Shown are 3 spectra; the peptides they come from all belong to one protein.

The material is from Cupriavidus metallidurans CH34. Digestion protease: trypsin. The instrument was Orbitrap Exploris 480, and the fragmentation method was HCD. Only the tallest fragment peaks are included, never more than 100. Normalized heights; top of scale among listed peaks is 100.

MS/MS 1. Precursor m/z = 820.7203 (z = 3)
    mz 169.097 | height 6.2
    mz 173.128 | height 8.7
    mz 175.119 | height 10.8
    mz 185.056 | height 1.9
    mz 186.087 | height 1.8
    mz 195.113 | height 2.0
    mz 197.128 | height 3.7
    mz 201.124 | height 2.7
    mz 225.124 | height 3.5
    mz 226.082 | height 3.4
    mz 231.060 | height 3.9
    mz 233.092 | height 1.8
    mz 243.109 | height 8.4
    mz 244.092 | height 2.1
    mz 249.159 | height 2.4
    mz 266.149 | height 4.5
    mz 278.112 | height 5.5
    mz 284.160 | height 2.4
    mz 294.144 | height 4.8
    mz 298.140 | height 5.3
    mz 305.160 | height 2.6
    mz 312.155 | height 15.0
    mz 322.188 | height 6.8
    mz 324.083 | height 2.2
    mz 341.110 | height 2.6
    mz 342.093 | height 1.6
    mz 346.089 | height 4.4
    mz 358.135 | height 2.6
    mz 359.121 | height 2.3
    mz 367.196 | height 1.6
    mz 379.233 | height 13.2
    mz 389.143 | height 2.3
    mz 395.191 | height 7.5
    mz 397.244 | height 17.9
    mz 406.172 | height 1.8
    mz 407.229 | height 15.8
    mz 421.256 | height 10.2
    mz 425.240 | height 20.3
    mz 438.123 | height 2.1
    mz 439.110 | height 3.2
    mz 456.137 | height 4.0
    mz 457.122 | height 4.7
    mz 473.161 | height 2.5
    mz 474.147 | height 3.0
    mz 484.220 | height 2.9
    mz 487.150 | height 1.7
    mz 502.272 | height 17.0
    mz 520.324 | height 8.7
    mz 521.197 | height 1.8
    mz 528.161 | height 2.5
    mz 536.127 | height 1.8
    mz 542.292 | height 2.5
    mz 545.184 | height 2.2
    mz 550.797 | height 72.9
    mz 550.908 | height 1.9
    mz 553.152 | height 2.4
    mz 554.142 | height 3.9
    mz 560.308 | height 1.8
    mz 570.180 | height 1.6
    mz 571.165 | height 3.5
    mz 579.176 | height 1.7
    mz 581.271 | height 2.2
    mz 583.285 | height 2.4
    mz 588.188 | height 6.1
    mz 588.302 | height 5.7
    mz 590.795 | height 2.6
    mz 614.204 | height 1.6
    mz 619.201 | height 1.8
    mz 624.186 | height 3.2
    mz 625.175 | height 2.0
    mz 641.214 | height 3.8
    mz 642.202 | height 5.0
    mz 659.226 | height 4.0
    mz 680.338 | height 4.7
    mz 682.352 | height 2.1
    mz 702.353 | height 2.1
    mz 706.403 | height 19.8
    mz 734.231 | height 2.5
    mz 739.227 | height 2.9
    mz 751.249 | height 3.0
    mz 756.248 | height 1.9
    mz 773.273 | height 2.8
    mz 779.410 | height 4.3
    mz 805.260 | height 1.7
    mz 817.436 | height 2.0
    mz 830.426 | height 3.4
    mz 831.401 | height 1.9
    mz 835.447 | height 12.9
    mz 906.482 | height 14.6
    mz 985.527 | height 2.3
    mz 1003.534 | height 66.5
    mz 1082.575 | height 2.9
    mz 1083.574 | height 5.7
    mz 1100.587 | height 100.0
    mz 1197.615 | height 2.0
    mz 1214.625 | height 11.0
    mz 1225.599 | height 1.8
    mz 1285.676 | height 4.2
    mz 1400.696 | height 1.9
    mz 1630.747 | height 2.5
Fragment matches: 175.119 y1 +R, 322.188 y2 +F, 421.256 y3 +V, 520.324 y4 +V, 706.403 y5 +W, 835.447 y6 +E, 906.482 y7 +A, 1003.534 y8 +P, 502.272 y8++, 1100.587 y9 +P, 550.797 y9++, 1214.625 y10 +N, 1285.676 y11 +A, 1400.696 y12 +D, 1630.747 y14 +DD, 225.124 b2 +[Gln->pyro-Glu]-QL, 312.155 b3 +S, 425.240 b4 +L, 588.302 b5 +Y, 702.353 b6 +N, 305.160 y2-NH3, 817.436 y6-H2O, 985.527 y8-H2O, 1082.575 y9-H2O, 1197.615 y10-NH3, 294.144 b3-H2O, 407.229 b4-H2O, 197.128 a2, 284.160 a3, 397.244 a4, 560.308 a5, 169.097 int PA, 173.128 int LS-CO, 186.087 int AN, 195.113 int PP, 201.124 int LS, 231.060 int DD, 243.109 int NQ, 244.092 int QD, 266.149 int PPA, 278.112 int YN, 298.140 int PAE, 346.089 int DDD, 358.135 int NQD, 359.121 int QDD, 395.191 int PPAE, 406.172 int YNQ, 473.161 int NQDD, 474.147 int QDDD, 484.220 int PAEW, 521.197 int YNQD, 581.271 int PPAEW, 583.285 int PAEWV, 680.338 int PPAEWV, 682.352 int PAEWVV
Possible identities:
1) [Gln->pyro-Glu]-QLSLYNQDDDANPPAEWVVFR (confidence 99%)

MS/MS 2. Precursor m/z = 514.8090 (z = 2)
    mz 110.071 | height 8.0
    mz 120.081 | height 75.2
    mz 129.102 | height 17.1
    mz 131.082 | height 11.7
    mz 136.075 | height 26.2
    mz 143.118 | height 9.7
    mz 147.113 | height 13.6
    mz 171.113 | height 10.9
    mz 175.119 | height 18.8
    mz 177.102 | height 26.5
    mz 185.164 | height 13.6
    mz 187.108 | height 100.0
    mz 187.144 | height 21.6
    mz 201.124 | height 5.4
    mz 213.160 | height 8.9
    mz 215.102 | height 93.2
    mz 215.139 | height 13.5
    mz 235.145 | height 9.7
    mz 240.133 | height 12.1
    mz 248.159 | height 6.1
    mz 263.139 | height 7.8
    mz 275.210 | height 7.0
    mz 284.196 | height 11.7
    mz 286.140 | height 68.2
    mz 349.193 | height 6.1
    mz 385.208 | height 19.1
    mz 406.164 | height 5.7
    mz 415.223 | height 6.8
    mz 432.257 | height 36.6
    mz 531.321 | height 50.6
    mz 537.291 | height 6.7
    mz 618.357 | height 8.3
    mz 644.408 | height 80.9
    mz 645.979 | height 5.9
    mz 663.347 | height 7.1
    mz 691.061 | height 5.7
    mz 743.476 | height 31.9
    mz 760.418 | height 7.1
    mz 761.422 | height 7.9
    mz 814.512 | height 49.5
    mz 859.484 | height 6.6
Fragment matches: 175.119 y1 +R, 432.257 y4 +GSL, 531.321 y5 +V, 644.408 y6 +L, 743.476 y7 +V, 814.512 y8 +A, 215.102 b2 +DV, 286.140 b3 +A, 385.208 b4 +V, 187.108 a2, 143.118 int VA-CO, 171.113 int VA, 185.164 int VL-CO, 201.124 int SL, 213.160 int VL, 284.196 int AVL
Possible identities:
1) DVAVLVGSLR (confidence 99%)

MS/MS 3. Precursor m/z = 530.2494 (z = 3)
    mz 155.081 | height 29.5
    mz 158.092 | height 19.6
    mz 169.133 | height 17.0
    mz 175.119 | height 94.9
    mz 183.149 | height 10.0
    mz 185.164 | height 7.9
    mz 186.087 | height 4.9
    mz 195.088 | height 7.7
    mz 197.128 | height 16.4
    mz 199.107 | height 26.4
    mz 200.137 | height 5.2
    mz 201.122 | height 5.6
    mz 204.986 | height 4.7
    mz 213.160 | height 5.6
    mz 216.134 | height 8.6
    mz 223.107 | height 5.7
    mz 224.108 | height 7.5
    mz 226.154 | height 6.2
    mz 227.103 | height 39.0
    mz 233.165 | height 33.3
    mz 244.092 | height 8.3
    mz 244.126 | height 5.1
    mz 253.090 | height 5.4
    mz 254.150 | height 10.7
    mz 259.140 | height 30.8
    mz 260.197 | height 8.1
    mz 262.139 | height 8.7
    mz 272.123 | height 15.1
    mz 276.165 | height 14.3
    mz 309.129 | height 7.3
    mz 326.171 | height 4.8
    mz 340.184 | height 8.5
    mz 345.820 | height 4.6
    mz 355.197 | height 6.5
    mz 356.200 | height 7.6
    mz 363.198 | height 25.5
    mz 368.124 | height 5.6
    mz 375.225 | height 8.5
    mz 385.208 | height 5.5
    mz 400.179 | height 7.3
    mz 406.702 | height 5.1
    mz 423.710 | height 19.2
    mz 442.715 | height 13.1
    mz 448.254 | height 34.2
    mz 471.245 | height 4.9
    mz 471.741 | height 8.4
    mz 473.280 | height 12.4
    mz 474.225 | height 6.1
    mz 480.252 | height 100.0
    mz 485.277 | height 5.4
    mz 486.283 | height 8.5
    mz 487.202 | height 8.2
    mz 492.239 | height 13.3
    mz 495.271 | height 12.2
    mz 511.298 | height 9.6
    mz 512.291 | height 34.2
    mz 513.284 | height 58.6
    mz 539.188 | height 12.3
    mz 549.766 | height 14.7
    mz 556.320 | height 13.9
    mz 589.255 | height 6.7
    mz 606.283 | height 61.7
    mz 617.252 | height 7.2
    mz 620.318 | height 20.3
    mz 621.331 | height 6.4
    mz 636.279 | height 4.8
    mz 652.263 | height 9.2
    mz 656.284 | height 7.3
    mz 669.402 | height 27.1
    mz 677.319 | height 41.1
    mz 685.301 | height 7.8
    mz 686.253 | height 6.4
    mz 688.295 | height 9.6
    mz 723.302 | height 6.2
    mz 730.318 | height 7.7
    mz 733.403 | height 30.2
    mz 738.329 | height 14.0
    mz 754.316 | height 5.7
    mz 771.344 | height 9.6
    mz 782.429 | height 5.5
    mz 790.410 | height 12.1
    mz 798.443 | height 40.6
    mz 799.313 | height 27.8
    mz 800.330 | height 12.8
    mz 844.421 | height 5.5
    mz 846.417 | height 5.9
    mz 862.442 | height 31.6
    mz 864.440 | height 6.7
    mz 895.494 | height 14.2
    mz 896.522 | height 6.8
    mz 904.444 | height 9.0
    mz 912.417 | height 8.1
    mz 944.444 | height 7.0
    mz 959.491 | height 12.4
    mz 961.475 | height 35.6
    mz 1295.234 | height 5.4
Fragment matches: 175.119 y1 +R, 276.165 y2 +T, 363.198 y3 +S, 492.239 y4 +E, 606.283 y5 +N, 677.319 y6 +A, 790.410 y7 +I, 904.444 y8 +N, 961.475 y9 +G, 549.766 y10++ +H, 738.329 y13++ +FDD, 685.301 b6, 912.417 b8 +NI, 158.092 y1-NH3, 259.140 y2-NH3, 474.225 y4-H2O, 589.255 y5-NH3, 944.444 y9-NH3, 656.284 y12-NH3++, 233.165 a2, 309.129 int HGN
Possible identities:
1) LFDDHGNIANESTR (confidence 99%)

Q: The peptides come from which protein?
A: NADPH-dependent FMN reductase (Rmet_2021, Q1LLS6).

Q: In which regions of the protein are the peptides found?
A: DVAVLVGSLR (6-15), QLSLYNQDDDANPPAEWVVFR (44-64), LFDDHGNIANESTR (153-166).

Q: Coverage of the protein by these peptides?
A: 24% (45 of 186 residues).